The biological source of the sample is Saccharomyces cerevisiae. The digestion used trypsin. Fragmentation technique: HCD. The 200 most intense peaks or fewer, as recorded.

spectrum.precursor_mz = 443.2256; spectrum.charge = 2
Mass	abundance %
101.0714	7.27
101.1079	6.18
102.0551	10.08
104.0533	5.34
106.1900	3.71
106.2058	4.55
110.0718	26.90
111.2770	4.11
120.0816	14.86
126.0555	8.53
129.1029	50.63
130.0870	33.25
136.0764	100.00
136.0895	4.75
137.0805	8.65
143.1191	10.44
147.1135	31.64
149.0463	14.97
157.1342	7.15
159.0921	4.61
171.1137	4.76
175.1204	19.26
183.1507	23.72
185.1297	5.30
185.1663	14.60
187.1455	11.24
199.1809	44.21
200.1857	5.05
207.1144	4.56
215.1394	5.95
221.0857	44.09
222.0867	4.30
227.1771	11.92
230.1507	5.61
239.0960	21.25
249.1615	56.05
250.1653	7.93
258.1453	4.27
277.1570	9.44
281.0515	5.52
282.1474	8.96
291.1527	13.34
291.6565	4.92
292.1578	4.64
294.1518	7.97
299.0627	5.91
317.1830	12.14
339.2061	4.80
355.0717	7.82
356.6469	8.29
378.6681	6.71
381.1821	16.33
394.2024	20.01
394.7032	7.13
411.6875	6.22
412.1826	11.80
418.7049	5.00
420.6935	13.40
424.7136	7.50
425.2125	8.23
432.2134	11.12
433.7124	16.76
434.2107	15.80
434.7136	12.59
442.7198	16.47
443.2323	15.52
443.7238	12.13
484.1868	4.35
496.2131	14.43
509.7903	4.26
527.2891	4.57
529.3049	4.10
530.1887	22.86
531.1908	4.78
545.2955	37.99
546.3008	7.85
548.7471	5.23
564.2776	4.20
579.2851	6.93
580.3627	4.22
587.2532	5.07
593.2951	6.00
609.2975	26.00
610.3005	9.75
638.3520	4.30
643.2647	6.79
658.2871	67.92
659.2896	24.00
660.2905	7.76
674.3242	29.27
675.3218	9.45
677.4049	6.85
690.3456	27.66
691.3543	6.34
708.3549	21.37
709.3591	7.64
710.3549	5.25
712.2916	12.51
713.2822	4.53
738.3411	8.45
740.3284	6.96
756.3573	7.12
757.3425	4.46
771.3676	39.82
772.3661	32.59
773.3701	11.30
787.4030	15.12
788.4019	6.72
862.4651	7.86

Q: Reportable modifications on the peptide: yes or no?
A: Yes, it carries oxidation on M6.

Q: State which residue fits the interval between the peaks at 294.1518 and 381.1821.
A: The gap equals 87.0303 and corresponds to serine (S), which has a residue mass of 87.0320.

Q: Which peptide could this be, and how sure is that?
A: LYLDSM(ox)K, very strong

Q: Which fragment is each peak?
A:
* 101.1079 = imm(K)
* 104.0533 = imm(M)
* 129.1029 = y1-18
* 130.0870 = y1-17
* 136.0764 = imm(Y)
* 137.0805 = imm(Y)+i
* 147.1135 = y1
* 230.1507 = y2-64
* 249.1615 = a2
* 250.1653 = a2+i
* 277.1570 = b2
* 294.1518 = y2
* 317.1830 = y3-64
* 381.1821 = y3
* 432.2134 = y4-64
* 496.2131 = y4
* 545.2955 = y5-64
* 546.3008 = y5-64+i
* 609.2975 = y5
* 610.3005 = y5+i

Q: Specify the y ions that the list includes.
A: y1, y2, y3, y4 and y5.

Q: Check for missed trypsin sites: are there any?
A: None.

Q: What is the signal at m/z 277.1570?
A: m/z 277.1570 is assigned as b2, that is, the first 2 residues (LY), charge 1+.